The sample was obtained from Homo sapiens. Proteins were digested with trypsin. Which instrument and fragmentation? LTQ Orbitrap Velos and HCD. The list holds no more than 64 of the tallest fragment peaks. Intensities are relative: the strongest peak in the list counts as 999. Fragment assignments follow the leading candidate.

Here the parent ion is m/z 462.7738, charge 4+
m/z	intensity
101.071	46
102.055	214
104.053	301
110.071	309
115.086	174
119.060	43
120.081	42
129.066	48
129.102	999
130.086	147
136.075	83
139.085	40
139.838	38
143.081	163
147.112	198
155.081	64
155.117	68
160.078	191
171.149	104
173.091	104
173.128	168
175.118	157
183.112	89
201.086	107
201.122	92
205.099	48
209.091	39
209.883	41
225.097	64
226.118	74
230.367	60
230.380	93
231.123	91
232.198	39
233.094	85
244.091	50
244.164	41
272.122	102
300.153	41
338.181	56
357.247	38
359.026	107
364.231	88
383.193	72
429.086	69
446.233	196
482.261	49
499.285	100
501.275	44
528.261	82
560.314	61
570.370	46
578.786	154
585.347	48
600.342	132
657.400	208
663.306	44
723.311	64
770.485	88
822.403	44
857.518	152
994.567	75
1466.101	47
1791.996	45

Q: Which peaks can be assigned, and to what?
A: 102.055: E immonium, 110.071: H immonium, 129.102: y1-18, 130.086: y1-17, 147.112: y1, 183.112: b2-17, 272.122: int(AAE), 300.153: int(AEV), 338.181: int(HSL), 357.247: y3, 383.193: b4-17, 482.261: b5-17, 499.285: b5, 570.370: y5, 657.400: y6, 770.485: y7, 857.518: y8, 994.567: y9

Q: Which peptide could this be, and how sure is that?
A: {"KAAEVLNKHSLSGRPLK": "99%"}

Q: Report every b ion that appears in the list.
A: b5.

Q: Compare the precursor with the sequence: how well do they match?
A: The theoretical value, m/z 462.7758, yields a relative error of -4.3 ppm.